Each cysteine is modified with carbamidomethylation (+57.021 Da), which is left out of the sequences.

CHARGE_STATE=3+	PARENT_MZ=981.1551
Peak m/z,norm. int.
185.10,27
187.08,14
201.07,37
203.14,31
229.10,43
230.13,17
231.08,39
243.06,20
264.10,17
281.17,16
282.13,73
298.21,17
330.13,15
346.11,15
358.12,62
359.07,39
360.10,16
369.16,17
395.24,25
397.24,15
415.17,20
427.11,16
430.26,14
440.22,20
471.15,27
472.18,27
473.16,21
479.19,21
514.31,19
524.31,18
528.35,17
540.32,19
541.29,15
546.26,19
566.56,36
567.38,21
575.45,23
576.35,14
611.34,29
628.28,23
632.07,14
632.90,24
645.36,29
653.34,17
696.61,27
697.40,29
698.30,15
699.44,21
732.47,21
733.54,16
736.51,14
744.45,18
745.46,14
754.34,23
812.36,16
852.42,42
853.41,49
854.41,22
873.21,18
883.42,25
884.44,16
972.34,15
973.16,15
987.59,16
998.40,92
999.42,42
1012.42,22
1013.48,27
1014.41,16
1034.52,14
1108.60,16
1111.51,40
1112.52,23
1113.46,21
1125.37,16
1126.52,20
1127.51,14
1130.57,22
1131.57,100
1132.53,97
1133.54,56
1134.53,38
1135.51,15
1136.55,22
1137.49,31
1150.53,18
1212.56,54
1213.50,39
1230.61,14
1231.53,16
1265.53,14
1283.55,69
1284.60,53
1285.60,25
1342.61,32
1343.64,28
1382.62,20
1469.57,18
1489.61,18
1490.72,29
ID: VMVDSLVEQEIQTSVATLDETEELPR[+10.0083]
Conf.: 99%
Mods: a heavy SILAC label on R26
Chemical formula: C118[13C]6H207N27[15N]4O48S
Calculated monoisotopic mass: 2940.4513 Da
Precursor error: -2.7 ppm
Bonds covered: 17 of 25
From protein: Nuclear pore complex protein Nup107 (NUP107, P57740)
Matched peaks: 185.10 is y1, 282.13 is y2, 395.24 is y3, 524.31 is y4, 653.34 is y5, 754.34 is y6, 883.42 is y7, 998.40 is y8, 1111.51 is y9, 1212.56 is y10, 1283.55 is y11, 1382.62 is y12, 231.08 is b2, 330.13 is b3, 645.36 is b6, 744.45 is b7, 1130.57 is b10, 264.10 is y2-H2O, 203.14 is a2, 884.44 is y7+i, 999.42 is y8+i, 1213.50 is y10+i, 1284.60 is y11+i

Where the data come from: The sample was taken from Homo sapiens. The experiment used Orbitrap Fusion as its mass spectrometer. Fragment masses are of low resolution, good to about 0.5 m/z.